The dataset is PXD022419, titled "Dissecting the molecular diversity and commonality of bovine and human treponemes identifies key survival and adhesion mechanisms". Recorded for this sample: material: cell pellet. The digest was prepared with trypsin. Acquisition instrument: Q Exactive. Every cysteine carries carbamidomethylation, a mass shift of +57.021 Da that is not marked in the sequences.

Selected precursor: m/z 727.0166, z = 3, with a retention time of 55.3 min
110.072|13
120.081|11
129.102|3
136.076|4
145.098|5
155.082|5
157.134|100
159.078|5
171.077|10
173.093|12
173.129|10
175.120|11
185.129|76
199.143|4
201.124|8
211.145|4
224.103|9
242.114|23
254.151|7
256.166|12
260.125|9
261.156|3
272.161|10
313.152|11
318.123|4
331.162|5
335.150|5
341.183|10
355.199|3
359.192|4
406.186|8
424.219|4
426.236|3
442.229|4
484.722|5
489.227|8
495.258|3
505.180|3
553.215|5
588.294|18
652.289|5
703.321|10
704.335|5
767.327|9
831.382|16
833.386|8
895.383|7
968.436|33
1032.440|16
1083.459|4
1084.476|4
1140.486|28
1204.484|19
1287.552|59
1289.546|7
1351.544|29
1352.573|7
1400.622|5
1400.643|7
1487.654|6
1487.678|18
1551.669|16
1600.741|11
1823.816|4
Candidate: ALATSALSIFGDHQDVM(ox)ACR (0.90) or ALATSALSIFGDHQDVMSCR (0.10)
Modifications: oxidation on M17; Error: +3.8 ppm; Bonds covered: 13 of 19; Measured neutral mass: 2178.028 Da; Residues the ladder does not order: A1-L2, T4-L7, S8-I9, G11-D12
Interpreted peaks, assuming the first: H immonium = 110.07, F immonium = 120.08, internal AT-CO = 145.10, internal AT-H2O = 155.08, a(2) = 157.13, internal SA = 159.08, internal AT = 173.09, internal LS-CO = 173.13, y(1) = 175.12, b(2) = 185.13, internal LS = 201.12, internal ATS-H2O = 242.11, internal SAL-H2O = 254.15, b(3) = 256.17, internal ATS = 260.13, internal SAL = 272.16, y(2)-NH3 = 318.12, internal ATSA = 331.16, y(2) = 335.15, internal SALS = 359.19, y(3) = 406.19, b(5)-H2O = 426.24, y(4)-CH4SO = 489.23, y(4) = 553.22, y(5)-CH4SO = 588.29, y(5) = 652.29, y(6)-CH4SO = 703.32, y(6) = 767.33, y(7)-CH4SO = 831.38, y(7) = 895.38, y(8)-CH4SO = 968.44, y(8) = 1032.44, y(9)-CH4SO = 1083.46, y(10)-CH4SO = 1140.49, y(10) = 1204.48, y(11)-CH4SO = 1287.55, y(11) = 1351.54, y(12)-CH4SO = 1400.64, y(13)-CH4SO = 1487.68, y(13) = 1551.67